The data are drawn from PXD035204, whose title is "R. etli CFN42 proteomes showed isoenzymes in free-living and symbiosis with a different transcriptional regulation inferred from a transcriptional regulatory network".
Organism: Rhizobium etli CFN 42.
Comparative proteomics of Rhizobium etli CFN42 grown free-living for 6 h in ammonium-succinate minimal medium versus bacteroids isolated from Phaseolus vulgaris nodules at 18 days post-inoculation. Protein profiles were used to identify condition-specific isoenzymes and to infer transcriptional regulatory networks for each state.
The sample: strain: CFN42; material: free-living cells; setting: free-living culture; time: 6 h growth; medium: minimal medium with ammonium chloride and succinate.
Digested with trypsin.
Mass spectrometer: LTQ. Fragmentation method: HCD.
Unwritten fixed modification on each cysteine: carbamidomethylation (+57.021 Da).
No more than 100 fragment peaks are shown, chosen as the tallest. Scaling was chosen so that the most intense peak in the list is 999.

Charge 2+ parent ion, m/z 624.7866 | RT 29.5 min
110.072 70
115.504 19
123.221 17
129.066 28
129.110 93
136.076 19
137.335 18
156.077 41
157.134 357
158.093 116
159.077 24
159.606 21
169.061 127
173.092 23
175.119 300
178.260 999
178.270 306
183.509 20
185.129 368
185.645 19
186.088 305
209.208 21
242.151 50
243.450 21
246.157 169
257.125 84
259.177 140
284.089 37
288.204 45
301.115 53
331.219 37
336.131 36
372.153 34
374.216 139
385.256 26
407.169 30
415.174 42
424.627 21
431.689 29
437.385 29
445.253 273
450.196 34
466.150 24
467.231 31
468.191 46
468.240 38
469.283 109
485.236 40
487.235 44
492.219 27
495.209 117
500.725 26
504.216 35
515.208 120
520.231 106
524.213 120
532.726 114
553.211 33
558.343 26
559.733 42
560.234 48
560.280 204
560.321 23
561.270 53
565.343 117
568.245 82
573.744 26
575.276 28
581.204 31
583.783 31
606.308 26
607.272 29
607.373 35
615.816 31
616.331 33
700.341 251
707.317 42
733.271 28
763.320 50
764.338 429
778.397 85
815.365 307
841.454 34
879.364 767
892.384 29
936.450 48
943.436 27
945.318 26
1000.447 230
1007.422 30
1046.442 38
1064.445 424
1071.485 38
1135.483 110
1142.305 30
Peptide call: LAGQN[Deamidated]GM[Oxidation]DAQAR
Confidence: 99%
Modified residues: deamidation on N5 and oxidation on M7
Formula: C48H81N17O20S
Theoretical neutral mass: 1247.5564 Da
Cleavages seen: 11 of 11
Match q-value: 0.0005
Protein's organism: Rhizobium etli
Stretches of unproven order: none
Marked peaks: int. AG = 129.066; a2 = 157.134; y1-NH3 = 158.093; y1 = 175.119; b2 = 185.129; int. GQ = 186.088; b3 = 242.151; y2 = 246.157; int. AGQ = 257.125; int. GQN[Deamidated] = 301.115; int. AGQN[Deamidated] = 372.153; y3 = 374.216; y4 = 445.253; b5-H2O = 467.231; b5 = 485.236; y9-H2O(2+) = 495.209; y10-CH4SO(2+) = 500.725; y9(2+) = 504.216; y10-NH3(2+) = 524.213; y10(2+) = 532.726; y11-NH3(2+) = 559.733; y11-NH3(2+) iso1 = 560.234; y5 = 560.280; y11(2+) = 568.245; y7-CH4SO = 700.341; y6 = 707.317; y7 = 764.338; y8-CH4SO = 815.365; y8 = 879.364; y10-CH4SO = 1000.447; y9 = 1007.422; y10-H2O = 1046.442; y10 = 1064.445; y11-CH4SO = 1071.485; y11 = 1135.483